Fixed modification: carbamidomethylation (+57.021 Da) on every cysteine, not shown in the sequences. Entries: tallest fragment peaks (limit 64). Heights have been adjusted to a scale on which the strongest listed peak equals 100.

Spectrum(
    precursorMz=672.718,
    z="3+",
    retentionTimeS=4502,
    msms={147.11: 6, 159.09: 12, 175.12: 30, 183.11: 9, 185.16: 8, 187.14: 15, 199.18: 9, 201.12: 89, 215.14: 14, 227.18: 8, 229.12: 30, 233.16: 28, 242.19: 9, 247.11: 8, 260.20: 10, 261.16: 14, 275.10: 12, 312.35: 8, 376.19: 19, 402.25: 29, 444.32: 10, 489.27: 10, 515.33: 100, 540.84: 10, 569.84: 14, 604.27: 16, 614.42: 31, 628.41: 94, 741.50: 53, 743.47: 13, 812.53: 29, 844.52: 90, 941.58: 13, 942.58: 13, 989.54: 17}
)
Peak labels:
  175.12 y1 +R
  402.25 y3 +NL
  515.33 y4 +I
  628.41 y5 +L
  741.50 y6 +L
  812.53 y7 +A
  941.58 y8 +E
  229.12 b2 +DI
  376.19 b3 +F
  489.27 b4 +I
  201.12 a2
  199.18 int(IL-CO)
  227.18 int(IL)
  233.16 int(IF-CO)
  242.19 int(LK)
  261.16 int(IF)
  942.58 y8 isotope
Peptide call: DIFILKDTEEALLINLR
How sure: confident
Modifications: none
Calculated mass: 2015.1303 Da
Bonds covered: 10 of 16
Protein match: Rapamycin-insensitive companion of mTOR (RICTOR, Q6R327)
Residues: 517-533
Organism: Homo sapiens
Observed mass: 2015.132 Da
Residues whose order the peaks leave open: D1-I2, L5-E9, N15-L16

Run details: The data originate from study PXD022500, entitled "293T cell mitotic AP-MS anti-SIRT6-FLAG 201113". Material from Homo sapiens was analysed. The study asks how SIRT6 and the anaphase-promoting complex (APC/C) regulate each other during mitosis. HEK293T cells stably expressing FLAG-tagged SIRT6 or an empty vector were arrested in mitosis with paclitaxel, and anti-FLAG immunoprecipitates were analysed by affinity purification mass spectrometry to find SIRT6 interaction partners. Sample details: strain: HEK293T; material: cells; treatment: paclitaxel (mitotic arrest); time: mitosis; medium: DMEM with 10% fetal bovine serum; extract: anti-FLAG immunoprecipitation, in-gel digest. The peptides result from digestion with trypsin. Data were collected with HCD fragmentation on Q Exactive HF.